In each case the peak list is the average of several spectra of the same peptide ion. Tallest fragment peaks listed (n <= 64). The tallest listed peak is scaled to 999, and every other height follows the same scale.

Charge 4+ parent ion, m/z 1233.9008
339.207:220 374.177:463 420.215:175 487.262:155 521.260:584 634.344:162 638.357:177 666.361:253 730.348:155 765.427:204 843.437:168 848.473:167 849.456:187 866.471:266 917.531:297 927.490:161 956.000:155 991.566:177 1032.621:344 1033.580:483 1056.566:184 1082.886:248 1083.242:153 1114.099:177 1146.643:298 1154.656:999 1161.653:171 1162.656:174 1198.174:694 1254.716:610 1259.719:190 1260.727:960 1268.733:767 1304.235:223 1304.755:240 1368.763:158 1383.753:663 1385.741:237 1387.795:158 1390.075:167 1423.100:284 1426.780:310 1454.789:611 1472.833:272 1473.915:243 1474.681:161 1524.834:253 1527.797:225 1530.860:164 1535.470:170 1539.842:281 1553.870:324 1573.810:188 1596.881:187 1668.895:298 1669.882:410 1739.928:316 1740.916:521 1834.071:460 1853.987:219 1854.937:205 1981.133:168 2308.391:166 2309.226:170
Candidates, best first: {"NVNPQIVEN[+0.9840]YRGGDIALGIGDEVLSPVMFPVLHQLLGQTLITTDGK": "highly likely"}
Mods: deamidation on N9 | Molecular formula: C220H355N57O69S | Calculated monoisotopic mass: 4931.5743 Da | Share of listed intensity explained: 48% | Bonds covered: 22 of 45 | Taxon: Escherichia coli
Ion assignments: 339.207 internal-PQI, 420.215 y4, 521.260 y5, 634.344 y6, 666.361 b6, 765.427 b7, 848.473 y8, 917.531 y17++, 1033.580 y10, 1056.566 y19++, 1146.643 y11, 1154.656 y21++, 1198.174 y22++, 1254.716 y23++, 1259.719 y12, 1304.235 y24++, 1304.755 y24++ isotope, 1368.763 y25++, 1387.795 y13, 1390.075 y39+++, 1423.100 y40+++, 1454.789 y27++, 1524.834 y14, 1530.860 y29-H2O++, 1539.842 y29++, 1573.810 y44+++, 1834.071 y17, 1854.937 b17, 1981.133 y18

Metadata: Taxonomy: Escherichia coli. The peptide ions were fragmented by HCD.